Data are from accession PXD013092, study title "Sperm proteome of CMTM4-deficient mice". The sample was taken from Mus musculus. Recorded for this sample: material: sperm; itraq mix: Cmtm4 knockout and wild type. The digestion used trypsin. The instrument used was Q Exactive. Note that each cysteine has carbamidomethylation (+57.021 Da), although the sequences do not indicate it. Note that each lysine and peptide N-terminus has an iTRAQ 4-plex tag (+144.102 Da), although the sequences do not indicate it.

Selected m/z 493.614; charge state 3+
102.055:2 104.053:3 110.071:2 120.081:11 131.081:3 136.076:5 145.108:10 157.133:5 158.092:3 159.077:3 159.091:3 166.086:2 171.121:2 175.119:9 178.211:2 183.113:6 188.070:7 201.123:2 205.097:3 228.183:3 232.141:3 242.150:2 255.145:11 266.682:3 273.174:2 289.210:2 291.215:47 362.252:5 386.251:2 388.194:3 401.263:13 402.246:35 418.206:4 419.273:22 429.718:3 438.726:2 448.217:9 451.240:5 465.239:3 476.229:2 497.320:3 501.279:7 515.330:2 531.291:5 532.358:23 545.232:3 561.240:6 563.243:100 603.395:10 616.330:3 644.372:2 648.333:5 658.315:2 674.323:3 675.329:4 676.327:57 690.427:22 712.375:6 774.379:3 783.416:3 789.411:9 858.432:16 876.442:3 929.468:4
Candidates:
#1 SSEDLLSALQK, 99%
Chemical formula: C58[13C]6H111N15[15N]2O22
Explained intensity: 74%
Protein match: Unconventional myosin-VI (Myo6, Q64331)
Neutral mass: 1477.820 Da
Order not fixed by the main ion series: S2-E3
Labelled peaks: 102.055: immonium E; 131.081: internal SA-CO; 145.108: cleaved tag; 159.077: internal SA; 183.113: internal LS-H2O; 201.123: internal LS; 232.141: b_1; 242.150: internal LQ; 266.682: y_3++; 291.215: y_1; 401.263: y_2-H2O; 402.246: y_2-NH3; 419.273: y_2; 448.217: b_3; 515.330: y_3-NH3; 532.358: y_3; 545.232: b_4-H2O; 563.243: b_4; 603.395: y_4; 648.333: a_5; 658.315: b_5-H2O; 676.327: b_5; 690.427: y_5; 789.411: b_6; 858.432: b_7-H2O; 876.442: b_7; 929.468: b_8-H2O